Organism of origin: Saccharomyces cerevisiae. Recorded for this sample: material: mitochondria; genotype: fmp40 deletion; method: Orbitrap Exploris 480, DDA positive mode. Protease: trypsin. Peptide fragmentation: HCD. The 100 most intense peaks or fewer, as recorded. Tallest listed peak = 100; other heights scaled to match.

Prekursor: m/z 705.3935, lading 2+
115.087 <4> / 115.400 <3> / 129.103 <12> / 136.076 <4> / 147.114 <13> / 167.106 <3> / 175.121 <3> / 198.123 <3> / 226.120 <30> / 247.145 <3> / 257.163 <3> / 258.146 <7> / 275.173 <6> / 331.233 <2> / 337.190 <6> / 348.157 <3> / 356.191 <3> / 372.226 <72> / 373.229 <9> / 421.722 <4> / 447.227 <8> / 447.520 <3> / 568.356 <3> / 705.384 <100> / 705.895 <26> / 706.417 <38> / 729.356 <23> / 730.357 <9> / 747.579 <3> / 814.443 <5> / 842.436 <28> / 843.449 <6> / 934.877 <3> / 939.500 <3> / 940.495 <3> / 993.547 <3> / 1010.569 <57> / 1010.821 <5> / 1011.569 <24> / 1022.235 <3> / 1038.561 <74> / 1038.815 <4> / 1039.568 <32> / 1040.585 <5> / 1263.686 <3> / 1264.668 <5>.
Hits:
1. RENLSEIPVPQK: 99%
Mods: none; Formula: C61H104N18O20; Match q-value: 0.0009; From protein: Small ribosomal subunit protein mS45 (MRPS35, P53292); Residues: 227-238; Precursor neutral mass: 1408.772 Da
Marked peaks: 129.10 (y1-H2O); 147.11 (y1); 198.12 (internal-PQ-CO); 226.12 (internal-PQ); 257.16 (y2-H2O); 258.15 (y2-NH3); 275.17 (y2); 372.23 (y3); 373.23 (y3+i); 421.72 (b7^2); 568.36 (y5); 729.36 (b6); 730.36 (b6+i); 814.44 (a7); 842.44 (b7); 939.50 (b8); 993.55 (y9-NH3); 1010.57 (y9); 1011.57 (y9+i); 1038.56 (b9); 1039.57 (b9+i); 1263.69 (b11)